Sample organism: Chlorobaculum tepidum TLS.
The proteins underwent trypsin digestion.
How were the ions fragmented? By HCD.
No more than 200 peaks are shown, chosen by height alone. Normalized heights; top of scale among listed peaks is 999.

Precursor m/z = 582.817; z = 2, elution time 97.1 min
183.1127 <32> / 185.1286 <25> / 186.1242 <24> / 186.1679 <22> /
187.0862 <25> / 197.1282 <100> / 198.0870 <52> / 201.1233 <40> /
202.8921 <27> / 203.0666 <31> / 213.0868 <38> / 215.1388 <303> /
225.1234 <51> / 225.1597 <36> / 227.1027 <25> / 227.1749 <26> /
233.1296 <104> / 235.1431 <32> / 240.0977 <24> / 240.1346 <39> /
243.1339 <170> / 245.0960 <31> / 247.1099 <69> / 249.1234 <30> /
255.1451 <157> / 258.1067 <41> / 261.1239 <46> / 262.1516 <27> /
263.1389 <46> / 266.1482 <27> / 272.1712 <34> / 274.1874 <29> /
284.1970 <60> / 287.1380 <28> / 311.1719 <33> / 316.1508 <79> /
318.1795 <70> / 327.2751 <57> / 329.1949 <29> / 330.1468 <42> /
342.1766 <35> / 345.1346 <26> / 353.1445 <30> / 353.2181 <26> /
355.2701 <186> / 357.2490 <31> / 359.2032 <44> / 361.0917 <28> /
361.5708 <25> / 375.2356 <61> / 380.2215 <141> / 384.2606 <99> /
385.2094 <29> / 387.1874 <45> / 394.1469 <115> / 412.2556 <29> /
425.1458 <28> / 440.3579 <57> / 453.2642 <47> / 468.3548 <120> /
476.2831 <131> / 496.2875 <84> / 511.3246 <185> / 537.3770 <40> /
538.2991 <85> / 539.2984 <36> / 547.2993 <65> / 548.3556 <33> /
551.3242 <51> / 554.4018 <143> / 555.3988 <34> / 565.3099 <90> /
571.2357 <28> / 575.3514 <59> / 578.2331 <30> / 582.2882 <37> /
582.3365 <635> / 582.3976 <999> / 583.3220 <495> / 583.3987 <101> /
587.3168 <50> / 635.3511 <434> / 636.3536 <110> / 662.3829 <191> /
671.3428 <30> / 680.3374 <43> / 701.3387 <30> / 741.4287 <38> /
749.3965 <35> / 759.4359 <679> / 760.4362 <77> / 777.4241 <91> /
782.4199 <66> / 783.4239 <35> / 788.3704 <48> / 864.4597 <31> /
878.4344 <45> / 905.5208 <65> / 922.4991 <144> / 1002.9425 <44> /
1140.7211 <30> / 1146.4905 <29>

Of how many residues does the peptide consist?
A total of 10 residues.

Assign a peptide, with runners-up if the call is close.
ELYPSVTISR
ID confidence: 99%

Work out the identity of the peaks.
215.1388 is a2, 225.1234 is b2-H2O, 243.1339 is b2, 262.1516 is y2, 375.2356 is y3, 380.2215 is y7++, 385.2094 is PSVT internal, 476.2831 is y4, 575.3514 is y5, 662.3829 is y6, 671.3428 is b6-H2O, 741.4287 is y7-H2O, 759.4359 is y7, 760.4362 is y7 M+1, 922.4991 is y8